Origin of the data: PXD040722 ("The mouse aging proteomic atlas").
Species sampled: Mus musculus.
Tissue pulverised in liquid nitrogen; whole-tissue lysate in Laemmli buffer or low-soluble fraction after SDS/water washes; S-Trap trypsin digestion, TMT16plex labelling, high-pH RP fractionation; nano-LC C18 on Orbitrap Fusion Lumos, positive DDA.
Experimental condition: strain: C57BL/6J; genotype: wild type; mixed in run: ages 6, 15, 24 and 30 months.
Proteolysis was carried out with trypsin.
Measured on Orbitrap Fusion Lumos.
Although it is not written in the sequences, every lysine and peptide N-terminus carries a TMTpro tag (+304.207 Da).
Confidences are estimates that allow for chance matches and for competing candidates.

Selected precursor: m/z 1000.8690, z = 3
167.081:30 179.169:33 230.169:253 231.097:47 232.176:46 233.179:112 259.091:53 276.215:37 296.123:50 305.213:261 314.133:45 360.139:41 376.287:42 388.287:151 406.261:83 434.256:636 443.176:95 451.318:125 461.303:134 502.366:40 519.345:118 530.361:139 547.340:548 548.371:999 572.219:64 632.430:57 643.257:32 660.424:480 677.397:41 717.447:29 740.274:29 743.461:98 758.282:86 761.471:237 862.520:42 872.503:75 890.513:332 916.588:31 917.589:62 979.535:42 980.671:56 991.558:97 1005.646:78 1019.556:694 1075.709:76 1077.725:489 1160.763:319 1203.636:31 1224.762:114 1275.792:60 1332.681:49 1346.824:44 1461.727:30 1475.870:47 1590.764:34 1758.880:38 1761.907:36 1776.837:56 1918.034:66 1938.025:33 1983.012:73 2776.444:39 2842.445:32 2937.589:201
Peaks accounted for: 231.097 [int(TE)]; 259.091 [int(EE)]; 296.123 [int(EPS-H2O)]; 305.213 [tag ion]; 314.133 [int(EPS)]; 360.139 [int(TEE)]; 406.261 [a1]; 434.256 [b1]; 443.176 [int(EEPS)]; 451.318 [y1]; 519.345 [a2]; 530.361 [y2-H2O]; 547.340 [b2]; 548.371 [y2]; 572.219 [int(PSEEE)]; 632.430 [a3]; 643.257 [int(PSEEEA)]; 660.424 [b3]; 677.397 [int(M[Oxidation]PK)]; 743.461 [b4-H2O]; 761.471 [b4]; 862.520 [a5]; 872.503 [b5-H2O]; 890.513 [b5]; 979.535 [parent-CH4SO^3+]; 980.671 [y3]; 991.558 [a6]; 1019.556 [b6]; 1077.725 [y4]; 1160.763 [y5-CH4SO]; 1203.636 [b8]; 1224.762 [y5]; 1275.792 [y6-CH4SO]; 1332.681 [b9]; 1346.824 [y7-CH4SO]; 1461.727 [b10]; 1475.870 [y8-CH4SO]; 1590.764 [b11]; 1776.837 [b13]; 1918.034 [y12-CH4SO]
Sequence: EIITEEPSEEEADM[Oxidation]PKPK (confidence 0.99)
Modified residues: oxidation on M14 | Calculated mass: 2999.5831 Da | Precursor error: +0.7 ppm | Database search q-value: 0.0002 | Taxon: Mus musculus | Order not fixed by the main ion series: P7-S8, A12-D13